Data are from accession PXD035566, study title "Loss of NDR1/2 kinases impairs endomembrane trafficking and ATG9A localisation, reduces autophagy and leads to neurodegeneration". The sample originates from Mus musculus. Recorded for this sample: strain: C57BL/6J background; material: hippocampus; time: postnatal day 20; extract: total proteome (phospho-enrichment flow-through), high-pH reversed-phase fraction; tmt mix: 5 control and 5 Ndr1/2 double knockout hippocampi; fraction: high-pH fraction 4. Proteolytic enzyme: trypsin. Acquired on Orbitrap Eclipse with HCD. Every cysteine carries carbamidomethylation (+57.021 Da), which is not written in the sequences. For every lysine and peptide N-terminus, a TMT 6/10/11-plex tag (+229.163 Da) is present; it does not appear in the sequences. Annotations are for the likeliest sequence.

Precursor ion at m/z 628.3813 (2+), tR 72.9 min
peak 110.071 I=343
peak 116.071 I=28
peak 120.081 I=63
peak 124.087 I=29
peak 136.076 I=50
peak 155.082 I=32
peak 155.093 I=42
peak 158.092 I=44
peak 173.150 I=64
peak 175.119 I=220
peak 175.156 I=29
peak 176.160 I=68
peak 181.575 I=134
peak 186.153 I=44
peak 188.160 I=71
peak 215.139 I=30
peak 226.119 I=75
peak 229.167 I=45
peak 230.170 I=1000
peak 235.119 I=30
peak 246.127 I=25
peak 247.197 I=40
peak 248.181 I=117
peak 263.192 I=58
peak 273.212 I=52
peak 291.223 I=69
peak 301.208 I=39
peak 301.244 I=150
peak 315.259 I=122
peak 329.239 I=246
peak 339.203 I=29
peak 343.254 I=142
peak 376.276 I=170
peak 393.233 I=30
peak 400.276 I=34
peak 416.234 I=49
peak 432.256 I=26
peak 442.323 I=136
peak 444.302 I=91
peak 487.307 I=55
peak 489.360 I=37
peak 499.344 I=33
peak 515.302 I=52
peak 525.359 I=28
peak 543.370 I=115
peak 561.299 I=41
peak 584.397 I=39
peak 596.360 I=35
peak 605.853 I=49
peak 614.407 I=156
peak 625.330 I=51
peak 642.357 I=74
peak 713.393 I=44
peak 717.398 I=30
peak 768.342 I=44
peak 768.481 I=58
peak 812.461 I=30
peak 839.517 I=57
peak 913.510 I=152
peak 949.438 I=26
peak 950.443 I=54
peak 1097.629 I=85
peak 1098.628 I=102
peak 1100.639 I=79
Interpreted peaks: [(158.092, "y1-NH3"), (175.119, "y1"), (226.119, "APG internal"), (230.170, "tag ion"), (315.259, "a1"), (339.203, "PGAL internal"), (343.254, "b1"), (444.302, "b2"), (525.359, "b3-H2O"), (543.370, "b3"), (614.407, "b4"), (625.330, "y6-NH3"), (642.357, "y6"), (713.393, "y7"), (768.481, "b6"), (812.461, "y8"), (839.517, "b7"), (913.510, "y9")]
Possible sequences:
1. ITVAPGALER (very high)
PTMs: only the fixed ones; Chemical formula: C53[13C]4H99N14[15N]O16; Monoisotopic mass: 1254.7499 Da; Precursor mass error: -1.5 ppm; Matched intensity: 44%; Bond coverage: 7 of 9; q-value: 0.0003; Protein match: Host cell factor 1 (Hcfc1, Q61191); Taxon: Mus musculus; Residues whose order the peaks leave open: P5-G6, L8-E9